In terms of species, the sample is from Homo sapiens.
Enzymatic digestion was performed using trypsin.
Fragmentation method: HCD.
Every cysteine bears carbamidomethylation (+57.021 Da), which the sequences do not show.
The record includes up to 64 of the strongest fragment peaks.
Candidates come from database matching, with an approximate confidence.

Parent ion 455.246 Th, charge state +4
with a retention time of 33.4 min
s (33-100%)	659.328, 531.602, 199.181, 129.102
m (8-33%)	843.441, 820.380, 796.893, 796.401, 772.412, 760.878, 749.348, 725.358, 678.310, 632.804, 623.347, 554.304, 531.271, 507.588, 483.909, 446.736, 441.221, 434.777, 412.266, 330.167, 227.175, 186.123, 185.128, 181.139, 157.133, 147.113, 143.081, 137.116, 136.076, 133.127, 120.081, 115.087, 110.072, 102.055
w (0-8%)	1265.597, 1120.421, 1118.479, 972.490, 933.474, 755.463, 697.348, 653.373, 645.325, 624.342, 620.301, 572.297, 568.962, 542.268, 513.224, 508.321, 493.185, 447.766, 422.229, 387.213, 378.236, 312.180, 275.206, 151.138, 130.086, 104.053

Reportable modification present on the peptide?
No, none to report.

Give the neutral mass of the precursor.
That works out to 1816.955 Da: (m/z − 1.00728) × 4.

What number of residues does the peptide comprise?
It has 16 residues.

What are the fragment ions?
147.113 -> y1 +K | 275.206 -> y2 +K | 412.266 -> y3 +H | 572.297 -> y4 +C | 659.328 -> y5 +S | 330.167 -> y5 2+ | 772.412 -> y6 +I | 843.441 -> y7 +A | 422.229 -> y7 2+ | 972.490 -> y8 +E | 632.804 -> y10 2+ +YE | 725.358 -> y12 2+ +GK | 483.909 -> y12 3+ | 760.878 -> y13 2+ +A | 507.588 -> y13 3+ | 796.401 -> y14 2+ +A | 531.271 -> y14 3+ | 568.962 -> y15 3+ +L | 227.175 -> b2 +LL | 129.102 -> y1-H2O | 130.086 -> y1-NH3 | 542.268 -> y9-H2O 2+ | 199.181 -> a2 | 115.087 -> int. AA-CO | 143.081 -> int. AA | 157.133 -> int. LA-CO | 185.128 -> int. LA | 186.123 -> int. GK | 513.224 -> int. SCHK | 102.055 -> imm. E | 110.072 -> imm. H | 136.076 -> imm. Y | 531.602 -> y14 3+ M+1

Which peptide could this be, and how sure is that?
LLAAGKYEEAISCHKK
How sure: very strong, 99%

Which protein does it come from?
Nuclear receptor-binding factor 2 (NRBF2, Q96F24), residues 21 to 36.

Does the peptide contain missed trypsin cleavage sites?
2, on the C-terminal side of K6 and K15.

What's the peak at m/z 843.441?
m/z 843.441 is identified as y7, representing the last 7 residues (AISCHKK), charge 1+.